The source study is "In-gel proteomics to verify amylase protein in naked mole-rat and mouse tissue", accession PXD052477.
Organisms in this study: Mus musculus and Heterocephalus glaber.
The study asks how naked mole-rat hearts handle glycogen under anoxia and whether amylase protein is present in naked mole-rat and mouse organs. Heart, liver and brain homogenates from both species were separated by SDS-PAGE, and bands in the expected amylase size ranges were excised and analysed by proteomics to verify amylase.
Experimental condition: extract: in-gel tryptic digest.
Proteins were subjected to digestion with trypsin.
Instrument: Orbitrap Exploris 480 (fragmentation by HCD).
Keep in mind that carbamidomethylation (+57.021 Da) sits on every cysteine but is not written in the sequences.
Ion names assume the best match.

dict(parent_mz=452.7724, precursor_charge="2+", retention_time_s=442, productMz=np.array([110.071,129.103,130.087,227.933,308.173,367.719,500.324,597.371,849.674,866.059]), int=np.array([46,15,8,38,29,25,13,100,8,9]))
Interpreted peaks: y5 597.371; immonium H 110.071; b3 308.173; y6^2 367.719; y1-H2O 129.103; y4 500.324; y1-NH3 130.087
Best hit: VAHPPQKK - probable
Molecular formula: C41H69N13O10 | Monoisotopic mass: 903.5290 Da | Specificity: one end was not made by the enzyme | Stretches of unproven order: V1-A2, P5-K8